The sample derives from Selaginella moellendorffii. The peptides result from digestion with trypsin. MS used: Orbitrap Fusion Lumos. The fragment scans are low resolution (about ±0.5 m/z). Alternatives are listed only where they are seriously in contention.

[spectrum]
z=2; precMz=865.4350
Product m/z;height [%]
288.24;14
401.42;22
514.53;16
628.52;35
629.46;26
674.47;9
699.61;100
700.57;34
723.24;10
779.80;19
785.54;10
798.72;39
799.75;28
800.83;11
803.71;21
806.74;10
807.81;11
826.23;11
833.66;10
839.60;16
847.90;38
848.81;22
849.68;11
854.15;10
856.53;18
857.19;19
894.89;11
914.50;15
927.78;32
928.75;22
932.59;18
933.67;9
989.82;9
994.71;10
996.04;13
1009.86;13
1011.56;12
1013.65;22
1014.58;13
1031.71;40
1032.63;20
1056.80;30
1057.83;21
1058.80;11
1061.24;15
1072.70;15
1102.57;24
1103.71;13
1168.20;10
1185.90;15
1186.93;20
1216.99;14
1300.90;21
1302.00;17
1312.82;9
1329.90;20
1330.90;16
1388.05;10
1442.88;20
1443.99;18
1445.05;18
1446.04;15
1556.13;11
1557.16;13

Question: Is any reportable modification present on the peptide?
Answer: Nope.

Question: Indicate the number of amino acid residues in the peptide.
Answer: Length: 16 residues.

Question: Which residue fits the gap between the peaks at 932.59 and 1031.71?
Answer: With a residue mass of 99.07, valine (V) matches the gap of 99.12.

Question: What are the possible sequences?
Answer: DGLGSDEEEVANLLLR
Certainty: very high

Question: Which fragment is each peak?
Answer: 401.42 y3, 514.53 y4, 628.52 y5, 674.47 b7, 699.61 y6, 700.57 y6 M+1, 723.24 y13 2+, 779.80 y14 2+, 785.54 b8-H2O, 798.72 y7, 856.53 prec-H2O 2+, 914.50 b9-H2O, 927.78 y8, 928.75 y8 M+1, 932.59 b9, 933.67 b9 M+1, 1013.65 b10-H2O, 1014.58 b10-H2O M+1, 1031.71 b10, 1032.63 b10 M+1, 1056.80 y9, 1057.83 y9 M+1, 1102.57 b11, 1103.71 b11 M+1, 1185.90 y10, 1300.90 y11, 1302.00 y11 M+1, 1312.82 b13-NH3, 1329.90 b13, 1330.90 b13 M+1, 1388.05 y12, 1442.88 b14, 1443.99 b14 M+1

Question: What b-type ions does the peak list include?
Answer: b7, b9, b10, b11, b13 and b14.